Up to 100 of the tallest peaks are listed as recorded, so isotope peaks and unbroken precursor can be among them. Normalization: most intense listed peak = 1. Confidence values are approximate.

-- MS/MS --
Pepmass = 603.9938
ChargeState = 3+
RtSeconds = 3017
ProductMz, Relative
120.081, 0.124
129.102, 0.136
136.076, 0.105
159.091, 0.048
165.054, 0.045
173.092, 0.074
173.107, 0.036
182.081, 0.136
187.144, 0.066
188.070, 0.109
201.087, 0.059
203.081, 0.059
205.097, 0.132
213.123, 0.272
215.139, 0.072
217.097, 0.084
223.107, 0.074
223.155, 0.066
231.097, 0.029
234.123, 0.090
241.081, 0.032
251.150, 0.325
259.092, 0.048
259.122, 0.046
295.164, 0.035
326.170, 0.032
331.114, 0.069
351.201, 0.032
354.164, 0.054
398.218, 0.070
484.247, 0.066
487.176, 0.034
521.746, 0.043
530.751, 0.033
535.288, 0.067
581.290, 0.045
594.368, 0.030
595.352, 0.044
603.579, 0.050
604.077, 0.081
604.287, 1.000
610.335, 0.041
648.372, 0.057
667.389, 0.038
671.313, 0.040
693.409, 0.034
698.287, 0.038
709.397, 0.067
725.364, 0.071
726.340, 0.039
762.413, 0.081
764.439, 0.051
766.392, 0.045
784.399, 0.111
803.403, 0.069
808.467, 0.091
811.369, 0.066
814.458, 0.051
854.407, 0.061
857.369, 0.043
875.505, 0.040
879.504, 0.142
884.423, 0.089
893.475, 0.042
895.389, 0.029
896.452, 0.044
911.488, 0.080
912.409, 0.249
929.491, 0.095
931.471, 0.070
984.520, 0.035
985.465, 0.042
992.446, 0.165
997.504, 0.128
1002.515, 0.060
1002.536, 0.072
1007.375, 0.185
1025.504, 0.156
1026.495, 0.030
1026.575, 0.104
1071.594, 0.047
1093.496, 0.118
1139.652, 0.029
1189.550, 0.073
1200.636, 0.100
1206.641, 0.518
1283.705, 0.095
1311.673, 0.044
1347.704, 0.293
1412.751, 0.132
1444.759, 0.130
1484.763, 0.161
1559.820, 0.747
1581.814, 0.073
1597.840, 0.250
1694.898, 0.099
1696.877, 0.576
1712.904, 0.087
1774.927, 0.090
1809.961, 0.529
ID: LHFEGSLFAVDRPKPP
Estimated probability: 99%
Mods: none | Matched intensity: 36% | Protein match: Natural cytotoxicity triggering receptor 1 (NCR1, O76036) | Position in protein: 60-75 | Precursor neutral mass: 1808.960 Da | Residues whose order the peaks leave open: G5-S6, R12-K14
Peak annotations:
- 213.12: y2
- 594.37: y5
- 709.40: y6
- 808.47: y7
- 879.50: y8
- 1026.58: y9
- 1139.65: y10
- 1283.71: y12
- 1412.75: y13
- 1559.82: y14
- 1696.88: y15
- 251.15: b2
- 398.22: b3
- 671.31: b6
- 784.40: b7
- 931.47: b8
- 1597.84: b14
- 1694.90: b15
- 766.39: b7-H2O
- 223.16: a2
- 1809.96: prec
- 120.08: immonium F

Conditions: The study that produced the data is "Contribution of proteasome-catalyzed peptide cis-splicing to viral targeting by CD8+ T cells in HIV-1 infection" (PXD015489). The sample was sourced from Homo sapiens. Experimental condition: strain: C8166; material: T cell line cells; treatment: uninfected; extract: HLA class I-bound peptides (W6/32 immunoprecipitation). Protease treatment was omitted before the peptides were measured. MS used: Orbitrap Fusion Lumos.